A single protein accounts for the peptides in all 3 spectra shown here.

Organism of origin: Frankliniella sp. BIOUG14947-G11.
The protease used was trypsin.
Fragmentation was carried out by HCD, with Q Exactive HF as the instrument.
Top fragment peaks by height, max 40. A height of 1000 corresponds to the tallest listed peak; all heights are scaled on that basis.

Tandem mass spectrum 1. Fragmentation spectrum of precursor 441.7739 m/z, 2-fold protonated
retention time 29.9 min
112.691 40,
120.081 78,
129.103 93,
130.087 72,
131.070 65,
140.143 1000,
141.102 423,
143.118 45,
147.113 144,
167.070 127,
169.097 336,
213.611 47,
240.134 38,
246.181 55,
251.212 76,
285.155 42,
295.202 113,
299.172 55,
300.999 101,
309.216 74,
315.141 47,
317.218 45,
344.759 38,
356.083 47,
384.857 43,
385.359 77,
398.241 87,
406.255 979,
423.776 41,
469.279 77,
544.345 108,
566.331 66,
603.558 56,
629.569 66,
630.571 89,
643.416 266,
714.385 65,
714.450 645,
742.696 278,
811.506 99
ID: APAVNLAVK, high
Peak assignments:
112.691 40 [n/a],
120.081 78 [n/a],
129.103 93 [y1-H2O],
130.087 72 [y1-NH3],
131.070 65 [n/a],
140.143 1000 [n/a],
141.102 423 [a2],
143.118 45 [n/a],
147.113 144 [y1],
167.070 127 [n/a],
169.097 336 [b2],
213.611 47 [n/a],
240.134 38 [b3],
246.181 55 [y2],
251.212 76 [n/a],
285.155 42 [internal-AVN],
295.202 113 [n/a],
299.172 55 [internal-NLA],
300.999 101 [n/a],
309.216 74 [n/a],
315.141 47 [n/a],
317.218 45 [y3],
344.759 38 [n/a],
356.083 47 [n/a],
384.857 43 [n/a],
385.359 77 [n/a],
398.241 87 [internal-AVNL],
406.255 979 [y8++],
423.776 41 [n/a],
469.279 77 [n/a],
544.345 108 [y5],
566.331 66 [b6],
603.558 56 [n/a],
629.569 66 [n/a],
630.571 89 [n/a],
643.416 266 [y6],
714.385 65 [n/a],
714.450 645 [y7],
742.696 278 [n/a],
811.506 99 [y8]

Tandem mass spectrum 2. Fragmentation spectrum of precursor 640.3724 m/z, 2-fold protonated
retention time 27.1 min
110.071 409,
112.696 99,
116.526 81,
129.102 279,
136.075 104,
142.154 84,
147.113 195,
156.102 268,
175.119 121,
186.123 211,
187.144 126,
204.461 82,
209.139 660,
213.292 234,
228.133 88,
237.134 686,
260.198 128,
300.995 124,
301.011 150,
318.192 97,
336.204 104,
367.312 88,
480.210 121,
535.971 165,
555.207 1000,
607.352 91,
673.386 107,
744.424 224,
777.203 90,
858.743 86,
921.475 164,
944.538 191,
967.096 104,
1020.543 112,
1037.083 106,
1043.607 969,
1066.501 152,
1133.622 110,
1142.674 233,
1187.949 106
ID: HVVK[Lactyl]AAQDVLK, fairly high
Peak assignments:
110.071 409 [imm. H],
112.696 99 [n/a],
116.526 81 [n/a],
129.102 279 [y1-H2O],
136.075 104 [n/a],
142.154 84 [n/a],
147.113 195 [y1],
156.102 268 [n/a],
175.119 121 [n/a],
186.123 211 [n/a],
187.144 126 [n/a],
204.461 82 [n/a],
209.139 660 [a2],
213.292 234 [n/a],
228.133 88 [n/a],
237.134 686 [b2],
260.198 128 [y2],
300.995 124 [n/a],
301.011 150 [n/a],
318.192 97 [b3-H2O],
336.204 104 [b3],
367.312 88 [n/a],
480.210 121 [n/a],
535.971 165 [n/a],
555.207 1000 [n/a],
607.352 91 [b5],
673.386 107 [y6],
744.424 224 [y7],
777.203 90 [n/a],
858.743 86 [n/a],
921.475 164 [b8],
944.538 191 [y8],
967.096 104 [n/a],
1020.543 112 [b9],
1037.083 106 [n/a],
1043.607 969 [y9],
1066.501 152 [n/a],
1133.622 110 [b10],
1142.674 233 [y10],
1187.949 106 [n/a]

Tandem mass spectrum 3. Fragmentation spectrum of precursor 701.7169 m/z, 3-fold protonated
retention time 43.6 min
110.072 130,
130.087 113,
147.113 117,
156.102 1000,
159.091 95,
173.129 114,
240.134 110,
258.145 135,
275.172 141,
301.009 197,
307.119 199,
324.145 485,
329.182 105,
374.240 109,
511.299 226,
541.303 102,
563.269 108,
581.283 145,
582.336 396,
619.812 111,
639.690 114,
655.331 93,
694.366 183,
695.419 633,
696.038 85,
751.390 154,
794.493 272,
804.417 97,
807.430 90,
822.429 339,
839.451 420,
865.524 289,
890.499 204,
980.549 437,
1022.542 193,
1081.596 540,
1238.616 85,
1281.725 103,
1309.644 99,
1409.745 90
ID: WHGTVLGAK[Lactyl]TDAVIAHVQK, fairly high
Peak assignments:
110.072 130 [imm. H],
130.087 113 [y1-NH3],
147.113 117 [y1],
156.102 1000 [n/a],
159.091 95 [imm. W],
173.129 114 [n/a],
240.134 110 [n/a],
258.145 135 [y2-NH3],
275.172 141 [y2],
301.009 197 [n/a],
307.119 199 [n/a],
324.145 485 [b2],
329.182 105 [internal-GAK[Lactyl]],
374.240 109 [y3],
511.299 226 [y4],
541.303 102 [y10++],
563.269 108 [b5-H2O],
581.283 145 [b5],
582.336 396 [y5],
619.812 111 [b11++],
639.690 114 [y18+++],
655.331 93 [b12++],
694.366 183 [b6],
695.419 633 [y6],
696.038 85 [p-NH3+++],
751.390 154 [b7],
794.493 272 [y7],
804.417 97 [b8-H2O],
807.430 90 [n/a],
822.429 339 [b8],
839.451 420 [n/a],
865.524 289 [y8],
890.499 204 [y17++],
980.549 437 [y9],
1022.542 193 [b9],
1081.596 540 [y10],
1238.616 85 [b11],
1281.725 103 [y11],
1309.644 99 [b12],
1409.745 90 [n/a]

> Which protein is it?
transketolase (LOC113216888, A0A6J1TID0, Frankliniella occidentalis).

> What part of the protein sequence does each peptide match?
WHGTVLGAKTDAVIAHVQK (260-278), APAVNLAVK (298-306), HVVKAAQDVLK (615-625).

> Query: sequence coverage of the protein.
The protein has 626 residues and they cover 39 of them (6%).